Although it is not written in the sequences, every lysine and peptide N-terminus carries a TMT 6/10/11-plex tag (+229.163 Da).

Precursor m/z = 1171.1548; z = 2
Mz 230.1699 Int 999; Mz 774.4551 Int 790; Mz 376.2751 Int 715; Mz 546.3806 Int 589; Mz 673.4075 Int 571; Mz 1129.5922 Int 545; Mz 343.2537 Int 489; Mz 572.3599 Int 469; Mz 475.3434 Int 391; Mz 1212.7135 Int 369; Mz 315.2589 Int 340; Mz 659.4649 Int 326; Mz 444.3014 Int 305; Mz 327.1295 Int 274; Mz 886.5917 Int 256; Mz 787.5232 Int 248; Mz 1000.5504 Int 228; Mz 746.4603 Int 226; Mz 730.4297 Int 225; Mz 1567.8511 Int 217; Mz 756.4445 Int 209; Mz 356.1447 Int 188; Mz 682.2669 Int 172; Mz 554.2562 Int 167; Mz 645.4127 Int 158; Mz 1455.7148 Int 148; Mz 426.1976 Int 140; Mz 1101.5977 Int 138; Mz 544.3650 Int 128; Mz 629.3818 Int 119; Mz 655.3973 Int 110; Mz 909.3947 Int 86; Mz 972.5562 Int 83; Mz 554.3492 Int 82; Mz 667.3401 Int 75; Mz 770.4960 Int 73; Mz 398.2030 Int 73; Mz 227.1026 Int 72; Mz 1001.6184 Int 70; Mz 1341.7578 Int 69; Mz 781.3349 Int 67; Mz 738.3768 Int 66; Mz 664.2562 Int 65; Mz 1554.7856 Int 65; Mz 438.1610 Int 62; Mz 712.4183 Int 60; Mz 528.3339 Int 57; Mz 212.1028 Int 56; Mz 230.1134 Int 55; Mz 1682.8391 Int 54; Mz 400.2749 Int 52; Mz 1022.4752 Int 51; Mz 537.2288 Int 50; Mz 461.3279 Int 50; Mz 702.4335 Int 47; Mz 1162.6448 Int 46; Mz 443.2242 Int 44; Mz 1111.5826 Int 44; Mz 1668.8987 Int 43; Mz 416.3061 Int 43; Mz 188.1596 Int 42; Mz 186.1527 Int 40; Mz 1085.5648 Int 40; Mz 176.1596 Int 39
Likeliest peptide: ITQTTPEEPNDVQIAVK - confident
Modifications: only the fixed ones | Monoisotopic mass: 2340.2942 Da | Explained intensity: 89% | Backbone bonds with an ion: 14 of 16 | Species: Drosophila melanogaster | Precursor neutral mass: 2340.295 Da | Order taken from the database: P6-E7, P9-N10
Fragment assignments:
PN internal	212.10
PE internal	227.10
TQ internal	230.11
tag ion	230.17
a(1)	315.26
PND internal	327.13
b(1)	343.25
PEE internal	356.14
y(1)	376.28
a(2)	416.31
PNDV internal	426.20
b(2)	444.30
y(2)	475.34
a(3)	544.37
y(3)	546.38
PNDVQ internal	554.26
b(3)-H2O	554.35
b(3)	572.36
a(4)	645.41
b(4)-H2O	655.40
y(4)	659.46
PNDVQI internal	667.34
b(4)	673.41
PEEPND internal	682.27
a(5)	746.46
b(5)-H2O	756.44
y(5)-NH3	770.50
b(5)	774.46
y(5)	787.52
y(6)	886.59
a(7)	972.56
b(7)	1000.55
y(7)	1001.62
a(8)	1101.60
b(8)-H2O	1111.58
b(8)	1129.59
precursor-NH3 2+	1162.64
y(9)	1212.71
y(10)	1341.76
b(11)	1455.71
b(12)	1554.79
y(12)	1567.85
y(13)	1668.90
b(13)	1682.84

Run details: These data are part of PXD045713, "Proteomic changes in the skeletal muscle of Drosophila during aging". The sample was taken from Drosophila melanogaster. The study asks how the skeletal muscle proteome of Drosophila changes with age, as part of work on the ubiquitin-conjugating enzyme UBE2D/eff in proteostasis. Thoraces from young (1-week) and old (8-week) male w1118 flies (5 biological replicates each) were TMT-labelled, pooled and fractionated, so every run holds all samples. Digest: trypsin. MS instrument: Orbitrap Fusion | fragmentation: HCD.